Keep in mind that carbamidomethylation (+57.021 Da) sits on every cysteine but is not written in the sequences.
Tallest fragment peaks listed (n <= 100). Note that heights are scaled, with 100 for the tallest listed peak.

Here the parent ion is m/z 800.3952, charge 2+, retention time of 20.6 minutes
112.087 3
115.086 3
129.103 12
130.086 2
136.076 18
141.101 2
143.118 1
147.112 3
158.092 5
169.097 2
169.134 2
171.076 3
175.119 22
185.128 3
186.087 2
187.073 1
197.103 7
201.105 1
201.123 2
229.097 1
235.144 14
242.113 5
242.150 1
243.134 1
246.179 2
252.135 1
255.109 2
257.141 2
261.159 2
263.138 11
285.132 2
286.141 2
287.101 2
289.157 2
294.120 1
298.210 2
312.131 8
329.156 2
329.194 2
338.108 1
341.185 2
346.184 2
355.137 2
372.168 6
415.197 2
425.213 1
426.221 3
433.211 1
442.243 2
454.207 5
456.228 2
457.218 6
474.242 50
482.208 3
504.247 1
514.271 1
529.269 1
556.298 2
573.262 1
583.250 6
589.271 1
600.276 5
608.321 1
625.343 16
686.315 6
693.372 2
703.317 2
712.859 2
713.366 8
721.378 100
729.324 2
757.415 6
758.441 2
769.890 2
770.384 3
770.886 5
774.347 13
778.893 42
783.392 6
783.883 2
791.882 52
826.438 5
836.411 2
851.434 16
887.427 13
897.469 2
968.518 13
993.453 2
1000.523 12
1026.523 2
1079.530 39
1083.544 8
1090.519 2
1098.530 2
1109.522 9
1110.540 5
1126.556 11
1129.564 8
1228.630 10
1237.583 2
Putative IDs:
1. (+43.01)-N(+0.98)GRVEIIANDQGNR (confidence 99%)
Monoisotopic mass: 1598.7761 Da
Intensity explained: 54%
Protein: Endoplasmic reticulum chaperone BiP (HSPA5, P11021)
Residues: 47-60
Peak labels:
mz,ion
112.087,imm R-NH3
158.092,y1-NH3
175.119,y1
185.128,int(IA)
186.087,int(AN)
243.134,int(EI)
289.157,y2
298.210,int(IIA)
329.156,y3-NH3
346.184,y3
355.137,b3-NH3
372.168,b3
442.243,int(GRVE)
454.207,b4-NH3
456.228,y4-H2O
457.218,y4-NH3
474.242,y4
583.250,b5-NH3
589.271,y5
600.276,b5
703.317,y6
712.859,y13-NH3++
713.366,b6
721.378,y13++
774.347,y7
791.882,precursor-NH3++
826.438,b7
887.427,y8
897.469,b8
1000.523,y9
1109.522,b10-NH3
1126.556,b10
1129.564,y10
1228.630,y11
1237.583,b11-NH3

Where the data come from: Material from Homo sapiens was analysed. Sample conditions: material: lung tissue; clinical group: lung squamous cell carcinoma tumor; method: label-free LC-MS/MS, Q Exactive, basic reversed-phase fractionation; fraction: bRPLC fraction 12. Proteolytic enzyme: trypsin. Fragmentation was done with HCD.